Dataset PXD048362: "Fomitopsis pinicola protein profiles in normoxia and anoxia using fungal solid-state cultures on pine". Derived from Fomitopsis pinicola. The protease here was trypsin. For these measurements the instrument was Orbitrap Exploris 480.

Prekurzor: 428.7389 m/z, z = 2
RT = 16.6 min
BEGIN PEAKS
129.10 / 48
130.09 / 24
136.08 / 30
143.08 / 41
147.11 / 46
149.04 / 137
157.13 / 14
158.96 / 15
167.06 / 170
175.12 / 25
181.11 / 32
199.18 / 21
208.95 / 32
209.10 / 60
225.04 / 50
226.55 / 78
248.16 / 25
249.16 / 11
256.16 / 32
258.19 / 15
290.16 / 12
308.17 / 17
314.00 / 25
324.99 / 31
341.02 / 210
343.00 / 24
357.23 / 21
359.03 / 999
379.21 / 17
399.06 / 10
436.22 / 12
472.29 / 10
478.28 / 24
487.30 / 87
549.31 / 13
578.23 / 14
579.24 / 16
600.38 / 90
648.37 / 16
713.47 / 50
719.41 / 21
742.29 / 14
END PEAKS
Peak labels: 147.11: y1, 248.16: y2, 436.22: y4, 549.31: y5, 648.37: y6, 719.41: y7, 209.10: b2, 308.17: b3, 478.28: b5, 129.10: y1-H2O, 130.09: y1-NH3, 290.16: b3-H2O, 181.11: a2
Potential peptides:
1. HAVLGMTK	strong
Elemental formula: C37H65N11O10S
Error: -0.5 ppm
Cleavages seen: 7 of 7
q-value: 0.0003
Residues the ladder does not order: none